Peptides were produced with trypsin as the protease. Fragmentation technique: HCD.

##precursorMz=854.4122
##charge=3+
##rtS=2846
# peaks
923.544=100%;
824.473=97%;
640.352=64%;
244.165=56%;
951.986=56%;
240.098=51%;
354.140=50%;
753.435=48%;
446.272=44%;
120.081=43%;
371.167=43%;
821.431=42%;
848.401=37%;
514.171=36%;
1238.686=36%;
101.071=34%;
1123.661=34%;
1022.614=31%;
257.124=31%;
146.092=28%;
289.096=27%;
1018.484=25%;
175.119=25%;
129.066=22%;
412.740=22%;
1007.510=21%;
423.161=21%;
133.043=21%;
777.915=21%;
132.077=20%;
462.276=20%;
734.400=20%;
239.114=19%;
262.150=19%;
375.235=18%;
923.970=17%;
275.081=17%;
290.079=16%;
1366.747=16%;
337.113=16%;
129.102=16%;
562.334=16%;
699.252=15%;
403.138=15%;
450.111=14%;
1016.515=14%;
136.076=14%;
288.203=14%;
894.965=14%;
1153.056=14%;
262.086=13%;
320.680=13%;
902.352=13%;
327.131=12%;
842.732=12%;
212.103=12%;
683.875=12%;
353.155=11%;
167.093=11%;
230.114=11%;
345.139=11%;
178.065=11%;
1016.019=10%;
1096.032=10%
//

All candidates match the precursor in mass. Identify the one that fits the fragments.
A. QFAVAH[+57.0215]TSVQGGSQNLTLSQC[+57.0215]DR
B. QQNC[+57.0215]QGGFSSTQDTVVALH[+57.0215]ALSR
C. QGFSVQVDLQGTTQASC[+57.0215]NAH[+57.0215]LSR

Option B: QQNC[+57.0215]QGGFSSTQDTVVALH[+57.0215]ALSR. Series b and y, matched ions: 1 for A, 27 for B and 5 for C.

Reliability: good
Identified fragments: a1 (101.071); Imm-F (120.081); Imm-C(cam) (133.043); y1 (175.119); internal TQ-H2O (212.103); internal TQ (230.114); b2-H2O (239.114); b2-NH3 (240.098); b2 (257.124); y2 (262.150); internal NC[+57.0215] (275.081); internal C[+57.0215]Q (289.096); y5 2+ (320.680); internal TQD-H2O (327.131); internal TQD (345.139); b3-H2O (353.155); b3-NH3 (354.140); b3 (371.167); y3 (375.235); internal QNC[+57.0215] (403.138); y7 2+ (412.740); y4 (446.272); y8 2+ (462.276); b4-NH3 (514.171); y10 2+ (562.334); y5 (640.352); y12 2+ (683.875); b6-NH3 (699.252); y13 2+ (734.400); y6 (753.435); y14 2+ (777.915); y15 2+ (821.431); y7 (824.473); precursor-H2O 3+ (848.401); y16 2+ (894.965); b8-H2O (902.352); y8 (923.544); y18 2+ (951.986); y19-NH3 2+ (1007.510); y19 2+ (1016.019); y19 2+ 13C (1016.515); y9 (1022.614); y20 2+ (1096.032); y10 (1123.661); y21 2+ (1153.056); y11 (1238.686); y12 (1366.747)